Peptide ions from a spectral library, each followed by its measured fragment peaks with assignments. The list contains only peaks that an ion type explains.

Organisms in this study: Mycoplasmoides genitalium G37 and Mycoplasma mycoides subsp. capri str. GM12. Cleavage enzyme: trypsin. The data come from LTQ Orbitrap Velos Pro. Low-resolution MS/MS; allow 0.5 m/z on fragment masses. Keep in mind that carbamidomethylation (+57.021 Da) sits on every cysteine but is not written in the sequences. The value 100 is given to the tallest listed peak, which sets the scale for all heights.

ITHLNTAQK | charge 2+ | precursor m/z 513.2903
352.17 6 b3
406.51 3 y7++
561.34 11 y5
674.51 17 y6
811.52 100 y7
879.60 8 b8
912.51 22 y8
How sure: 98%